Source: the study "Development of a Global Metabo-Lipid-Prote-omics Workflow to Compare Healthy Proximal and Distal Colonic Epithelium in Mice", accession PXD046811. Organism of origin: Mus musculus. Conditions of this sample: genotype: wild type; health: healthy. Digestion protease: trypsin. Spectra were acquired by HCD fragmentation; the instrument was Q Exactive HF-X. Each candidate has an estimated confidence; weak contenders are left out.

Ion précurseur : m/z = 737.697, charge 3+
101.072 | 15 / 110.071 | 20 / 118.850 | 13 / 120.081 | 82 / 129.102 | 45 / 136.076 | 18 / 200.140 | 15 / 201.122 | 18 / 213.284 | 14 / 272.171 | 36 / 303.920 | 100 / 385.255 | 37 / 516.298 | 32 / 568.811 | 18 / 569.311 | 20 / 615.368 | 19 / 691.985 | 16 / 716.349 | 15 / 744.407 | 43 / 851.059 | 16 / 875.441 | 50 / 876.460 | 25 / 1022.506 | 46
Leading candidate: KNPNFDVC(cam)TLFMEVMLPR (fairly high)
PTMs: carbamidomethylation on C8 | Molecular formula: C98H155N25O27S3 | Calculated monoisotopic mass: 2210.0686 Da | Share of listed intensity explained: 50%
Peak identities: immonium F at 120.081 | y2 at 272.171 | y3 at 385.255 | y4 at 516.298 | y5 at 615.368 | b6 at 716.349 | y6 at 744.407 | y7 at 875.441 | y8 at 1022.506